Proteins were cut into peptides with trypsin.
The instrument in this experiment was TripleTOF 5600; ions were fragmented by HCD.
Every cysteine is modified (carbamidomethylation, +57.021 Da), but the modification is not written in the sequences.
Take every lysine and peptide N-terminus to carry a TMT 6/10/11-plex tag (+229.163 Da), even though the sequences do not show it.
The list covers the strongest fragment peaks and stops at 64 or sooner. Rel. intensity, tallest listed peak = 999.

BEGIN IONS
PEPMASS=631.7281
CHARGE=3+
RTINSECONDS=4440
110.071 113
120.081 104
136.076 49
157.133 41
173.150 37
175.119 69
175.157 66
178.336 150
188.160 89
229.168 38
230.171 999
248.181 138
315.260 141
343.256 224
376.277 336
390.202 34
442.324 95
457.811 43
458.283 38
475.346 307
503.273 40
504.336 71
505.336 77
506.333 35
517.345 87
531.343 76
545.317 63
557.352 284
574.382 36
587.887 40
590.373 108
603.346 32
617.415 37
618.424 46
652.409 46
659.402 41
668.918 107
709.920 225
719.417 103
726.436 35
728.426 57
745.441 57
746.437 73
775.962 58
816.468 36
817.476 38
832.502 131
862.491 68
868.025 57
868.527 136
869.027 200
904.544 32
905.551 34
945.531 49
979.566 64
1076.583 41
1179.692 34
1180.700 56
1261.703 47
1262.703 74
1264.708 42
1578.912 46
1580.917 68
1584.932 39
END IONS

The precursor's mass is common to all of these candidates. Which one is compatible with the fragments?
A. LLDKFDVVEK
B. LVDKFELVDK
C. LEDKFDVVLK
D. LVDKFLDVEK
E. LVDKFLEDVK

Option E.

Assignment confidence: high
Labelled peaks:
  120.081 immonium F
  230.171 cleaved tag
  315.260 a1+
  343.256 b1+
  376.277 y1+
  390.202 int FLE
  442.324 b2+
  457.811 b4++
  475.346 y2+
  505.336 int KF
  531.343 b5++
  557.352 b3+
  587.887 b6++
  590.373 y3+
  618.424 int KFL
  652.409 b7++
  668.918 y7++
  709.920 b8++
  719.417 y4+
  726.436 y8++
  775.962 y9++
  832.502 y5+
  979.566 y6+